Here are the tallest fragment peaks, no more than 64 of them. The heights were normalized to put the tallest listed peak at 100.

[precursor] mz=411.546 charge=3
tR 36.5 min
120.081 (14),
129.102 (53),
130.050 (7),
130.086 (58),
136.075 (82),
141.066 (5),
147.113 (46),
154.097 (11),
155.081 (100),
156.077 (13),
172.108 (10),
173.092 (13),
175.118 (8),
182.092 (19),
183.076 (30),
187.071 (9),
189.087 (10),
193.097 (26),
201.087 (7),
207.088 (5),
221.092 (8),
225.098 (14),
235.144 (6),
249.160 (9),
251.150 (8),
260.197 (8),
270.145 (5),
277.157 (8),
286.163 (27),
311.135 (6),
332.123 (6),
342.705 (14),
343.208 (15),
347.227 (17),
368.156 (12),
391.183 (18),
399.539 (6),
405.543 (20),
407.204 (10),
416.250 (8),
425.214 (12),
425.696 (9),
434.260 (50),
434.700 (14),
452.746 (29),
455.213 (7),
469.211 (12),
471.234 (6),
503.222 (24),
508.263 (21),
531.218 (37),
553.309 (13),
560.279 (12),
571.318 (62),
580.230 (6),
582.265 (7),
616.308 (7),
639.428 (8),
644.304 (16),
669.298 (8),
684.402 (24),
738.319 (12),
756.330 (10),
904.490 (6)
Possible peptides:
1. QAEGYIHSSLK (secure)
Intensity explained: 70%
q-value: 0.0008
Observed mass: 1231.616 Da
Residues the ladder does not order: Q1-E3, G4-Y5
Fragment annotation: y1 = 147.11, y2 = 260.20, y3 = 347.23, y4 = 434.26, y5 = 571.32, y5 2+ = 286.16, y6 = 684.40, y6 2+ = 342.71, y8 = 904.49, y8 2+ = 452.75, y1-H2O = 129.10, y1-NH3 = 130.09, y4-H2O = 416.25, y5-H2O = 553.31, y5-H2O 2+ = 277.16, y9-H2O 2+ = 508.26, b2-H2O = 182.09, b2-NH3 = 183.08, b3-H2O = 311.14, b4-H2O = 368.16, b5-H2O = 531.22, b6-H2O = 644.30, b7-H2O 2+ = 391.18, b8-H2O 2+ = 434.70, a2 = 172.11, parent-H2O 3+ = 405.54, internal AE-CO = 173.09, internal EG = 187.07, internal GY-CO = 193.10, internal AE = 201.09, internal HS-H2O = 207.09, internal GY = 221.09, internal HS = 225.10, internal IH = 251.15, internal IHSS = 425.21, internal GYIH = 471.23, immonium Y = 136.08

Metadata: Species of origin: Marchantia polymorpha. The peptides result from digestion with trypsin. Setup: Orbitrap Exploris 480, HCD.